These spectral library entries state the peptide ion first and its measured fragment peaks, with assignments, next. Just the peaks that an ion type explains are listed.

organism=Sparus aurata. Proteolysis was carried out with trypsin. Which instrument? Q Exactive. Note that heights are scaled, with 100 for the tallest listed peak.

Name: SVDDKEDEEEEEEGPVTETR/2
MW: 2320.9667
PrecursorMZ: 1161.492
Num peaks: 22
276.164 47 y2
506.254 47 y4
656.284 29 b6-H2O
674.295 46 b6
702.376 31 y6
759.394 100 y7
789.325 46 b7
888.437 50 y8
953.408 32 y16++
953.908 51 y16++ isotope
1010.921 48 y17++
1017.481 61 y9
1029.386 18 b9-H2O
1068.438 43 y18++
1146.518 39 y10
1152.477 64 precursor-H2O++
1275.559 40 y11
1404.601 25 y12
1405.607 32 y12 isotope
1533.642 31 y13
1648.662 47 y14
1777.704 58 y15
Assignment confidence: 0.99

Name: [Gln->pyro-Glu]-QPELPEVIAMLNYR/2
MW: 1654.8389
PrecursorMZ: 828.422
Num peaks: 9
136.075 46 imm(Y)
175.118 61 y1
209.090 25 b2
338.132 83 b3
696.342 18 y5
767.381 45 y6
880.464 52 y7
979.532 29 y8
1205.625 100 y10
Assignment confidence: 0.90

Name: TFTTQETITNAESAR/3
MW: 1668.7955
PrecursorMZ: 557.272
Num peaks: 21
120.080 37 imm(F)
158.091 12 y1-NH3
175.118 37 y1
187.143 16 internal TI-CO
212.102 11 internal TQ-H2O
215.137 13 internal TI
216.096 12 internal TN
221.127 100 a2
223.106 16 y4-NH3++
230.112 17 internal TQ
249.121 32 b2
333.186 37 y3
462.227 42 y4
533.264 47 y5
630.280 17 y6-NH3
647.306 64 y6
731.329 22 y7-NH3
748.353 95 y7
791.348 14 b7-H2O
861.436 16 y8
962.485 11 y9
Assignment confidence: 0.99